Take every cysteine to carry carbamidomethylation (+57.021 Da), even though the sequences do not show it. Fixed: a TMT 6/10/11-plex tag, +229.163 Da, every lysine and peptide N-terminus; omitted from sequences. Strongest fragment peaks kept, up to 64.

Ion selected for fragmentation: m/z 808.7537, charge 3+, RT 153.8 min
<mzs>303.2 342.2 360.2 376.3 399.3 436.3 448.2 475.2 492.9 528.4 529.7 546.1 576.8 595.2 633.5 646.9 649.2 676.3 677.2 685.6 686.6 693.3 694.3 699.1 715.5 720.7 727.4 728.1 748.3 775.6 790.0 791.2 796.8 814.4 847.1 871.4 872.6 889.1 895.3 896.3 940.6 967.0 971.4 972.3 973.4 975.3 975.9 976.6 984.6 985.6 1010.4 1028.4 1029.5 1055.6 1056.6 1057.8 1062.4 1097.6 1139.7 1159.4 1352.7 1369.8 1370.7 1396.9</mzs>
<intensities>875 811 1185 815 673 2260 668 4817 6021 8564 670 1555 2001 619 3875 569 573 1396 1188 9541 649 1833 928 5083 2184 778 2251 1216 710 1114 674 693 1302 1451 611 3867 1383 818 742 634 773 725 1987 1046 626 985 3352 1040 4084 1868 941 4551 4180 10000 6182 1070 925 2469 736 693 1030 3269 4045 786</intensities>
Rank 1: VGTEVVGLAPLMGYDFAN[Deamidated]GAGR (good)
Modified residues: deamidation on N18; Chemical formula: C105[13C]4H171N26[15N]O33S; Calculated mass: 2423.2358 Da; Precursor error: +1.4 ppm; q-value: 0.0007; Organism: Paratrimastix pyriformis; Measured neutral mass: 2423.239 Da; Stretches of unproven order: V1-V5, Y14-D15, A20-R22
Assigned peaks: 303.2 is y3, 342.2 is y4-H2O, 360.2 is y4, 436.3 is b7^2+, 475.2 is y5, 492.9 is b8^2+, 546.1 is y6, 576.8 is b10^2+, 633.5 is b11^2+, 676.3 is y7-NH3 or y13-H2O^2+, 685.6 is y13^2+, 693.3 is y7, 694.3 is y7 isotope, 699.1 is b12^2+, 715.5 is b5, 720.7 is y14^2+, 727.4 is b13^2+, 814.4 is b6, 871.4 is b7, 872.6 is b7 isotope, 971.4 is y9, 972.3 is y9 isotope, 975.9 is b17^2+, 984.6 is b8, 985.6 is b8 isotope, 1010.4 is y10-H2O, 1028.4 is y10, 1055.6 is b9, 1056.6 is b9 isotope, 1159.4 is y11, 1369.8 is y13, 1396.9 is b12

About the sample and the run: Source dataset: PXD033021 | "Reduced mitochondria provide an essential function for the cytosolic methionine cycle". The specimen is from Paratrimastix pyriformis. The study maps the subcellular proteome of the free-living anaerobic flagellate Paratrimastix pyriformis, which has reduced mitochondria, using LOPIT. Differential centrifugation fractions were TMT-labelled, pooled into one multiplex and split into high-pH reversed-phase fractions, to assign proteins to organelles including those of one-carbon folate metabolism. Recorded for this sample: material: cells; tmt channels: differential centrifugation subcellular fractions (LOPIT). Enzyme: trypsin. Setup: Orbitrap Fusion, CID. Fragments were measured at unit resolution, so match them within 0.5 m/z.